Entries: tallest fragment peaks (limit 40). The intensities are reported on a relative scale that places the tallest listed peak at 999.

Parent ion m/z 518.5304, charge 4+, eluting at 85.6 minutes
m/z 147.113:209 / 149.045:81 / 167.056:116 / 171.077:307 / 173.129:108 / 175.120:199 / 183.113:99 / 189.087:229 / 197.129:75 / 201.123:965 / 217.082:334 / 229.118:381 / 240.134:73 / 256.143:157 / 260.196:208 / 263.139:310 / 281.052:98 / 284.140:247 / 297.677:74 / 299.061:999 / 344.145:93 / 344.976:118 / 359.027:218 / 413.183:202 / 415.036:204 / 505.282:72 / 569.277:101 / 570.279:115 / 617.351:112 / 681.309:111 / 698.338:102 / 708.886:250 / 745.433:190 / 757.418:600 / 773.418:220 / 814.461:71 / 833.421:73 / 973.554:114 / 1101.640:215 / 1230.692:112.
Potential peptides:
* TDIDLPWEKLDKVEELK 99%
Chemical formula: C94H151N21O31 | Mass error: +1.9 ppm | Explained intensity: 35% | Bonds covered: 10 of 16 | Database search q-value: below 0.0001 | Neutral mass: 2070.092 Da | Order not fixed by the main ion series: T1-D2, I3-L5, L10-D11, V13-E15
Annotated peaks: 147.113 (y(1)), 189.087 (a(2)), 217.082 (b(2)), 260.196 (y(2)), 344.145 (int(DID)), 413.183 (int(PWE)), 505.282 (y(12) 3+), 617.351 (y(5)), 708.886 (y(11) 2+), 745.433 (y(6)), 757.418 (y(12) 2+), 833.421 (b(14)-NH3 2+), 973.554 (y(8)), 1101.640 (y(9)), 1230.692 (y(10))

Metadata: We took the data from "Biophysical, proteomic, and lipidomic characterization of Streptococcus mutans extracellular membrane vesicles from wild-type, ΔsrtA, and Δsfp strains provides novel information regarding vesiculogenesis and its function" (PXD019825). The material is from Streptococcus mutans serotype C. Streptococcus mutans wild type and deletion mutants of sortase A and the 4'-phosphopantetheinyl transferase Sfp were compared. These runs are the proteomes of cytoplasmic membrane preparations from each strain. The design tests how the gene deletions change the membrane proteome. Conditions of this sample: material: cytoplasmic membrane; medium: Terleckyj defined medium; genotype: srtA deletion. Cleaved with trypsin. Spectra were acquired on Q Exactive HF.